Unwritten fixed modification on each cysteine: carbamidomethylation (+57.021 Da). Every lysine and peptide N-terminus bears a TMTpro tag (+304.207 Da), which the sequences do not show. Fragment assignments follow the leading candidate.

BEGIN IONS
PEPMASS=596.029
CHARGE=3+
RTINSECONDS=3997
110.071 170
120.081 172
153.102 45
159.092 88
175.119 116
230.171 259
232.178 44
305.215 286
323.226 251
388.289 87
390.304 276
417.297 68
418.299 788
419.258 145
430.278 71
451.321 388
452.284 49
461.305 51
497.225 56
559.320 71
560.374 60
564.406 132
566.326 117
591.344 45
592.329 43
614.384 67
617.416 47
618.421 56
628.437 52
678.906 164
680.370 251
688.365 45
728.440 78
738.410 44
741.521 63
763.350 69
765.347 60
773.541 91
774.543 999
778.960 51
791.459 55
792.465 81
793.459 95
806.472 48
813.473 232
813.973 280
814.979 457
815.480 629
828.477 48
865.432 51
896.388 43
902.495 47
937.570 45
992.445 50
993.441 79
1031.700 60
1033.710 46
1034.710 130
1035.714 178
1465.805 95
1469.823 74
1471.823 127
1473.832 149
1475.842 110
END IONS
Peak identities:
- 120.081: immonium F
- 175.119: y1
- 305.215: cleaved tag
- 430.278: y4
- 452.284: b1
- 559.320: y5
- 614.384: b5++
- 678.906: b6++
- 688.365: y6
- 728.440: b7++
- 902.495: y8
Best hit: FKTIEEVVGR (confidence 90%)
Calculated monoisotopic mass: 1785.0646 Da; Matched intensity: 13%; Bond coverage: 7 of 9; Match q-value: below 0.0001; Taxon: Mus musculus; Residues the ladder does not order: T3-I4, V8-G9

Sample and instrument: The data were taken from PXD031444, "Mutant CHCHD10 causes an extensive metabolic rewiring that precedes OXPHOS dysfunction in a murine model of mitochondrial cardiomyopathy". The sample material stems from Mus musculus. The sample: material: heart. The digestion used trypsin. Peptides were fragmented with HCD and the spectra were recorded on Orbitrap Fusion Lumos.